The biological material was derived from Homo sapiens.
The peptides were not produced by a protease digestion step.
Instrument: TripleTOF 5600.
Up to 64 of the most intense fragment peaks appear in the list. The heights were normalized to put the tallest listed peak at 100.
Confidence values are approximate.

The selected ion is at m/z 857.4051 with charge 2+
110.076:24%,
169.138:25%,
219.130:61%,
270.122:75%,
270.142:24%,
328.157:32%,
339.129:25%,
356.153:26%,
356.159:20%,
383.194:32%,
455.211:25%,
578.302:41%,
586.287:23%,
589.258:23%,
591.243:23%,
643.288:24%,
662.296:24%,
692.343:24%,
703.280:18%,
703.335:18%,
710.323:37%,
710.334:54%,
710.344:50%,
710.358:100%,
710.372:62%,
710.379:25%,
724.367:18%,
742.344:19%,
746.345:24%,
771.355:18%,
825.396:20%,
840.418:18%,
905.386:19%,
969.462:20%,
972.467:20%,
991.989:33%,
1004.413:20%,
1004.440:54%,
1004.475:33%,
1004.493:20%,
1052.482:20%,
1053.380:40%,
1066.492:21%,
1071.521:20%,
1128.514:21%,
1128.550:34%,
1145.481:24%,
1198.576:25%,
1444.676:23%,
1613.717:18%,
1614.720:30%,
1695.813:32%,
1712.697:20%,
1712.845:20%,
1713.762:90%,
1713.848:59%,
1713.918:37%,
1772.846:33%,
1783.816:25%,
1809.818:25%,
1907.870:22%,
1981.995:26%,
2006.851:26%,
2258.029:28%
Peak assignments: 270.12 [y(2)] | 383.19 [y(3)] | 710.34 [y(6)] | 825.40 [y(7)] | 972.47 [y(8)] | 1071.52 [y(9)] | 1128.51 [y(10)] | 1614.72 [y(15)] | 455.21 [b(5)] | 586.29 [b(6)] | 643.29 [b(7)] | 742.34 [b(8)] | 1004.44 [b(10)] | 1444.68 [b(14)] | 692.34 [y(6)-H2O] | 724.37 [b(8)-H2O] | 169.14 [a(2)] | 356.16 [int. PSGN]
Putative peptide: VPSGNMGVFDPTEIHN [confident]
Elemental formula: C74H112N20O25S | Intensity explained: 27% | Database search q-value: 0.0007 | Protein match: Protein cornichon homolog 4 (CNIH4, Q9P003) | Position in protein: 88-103 | Measured neutral mass: 1712.796 Da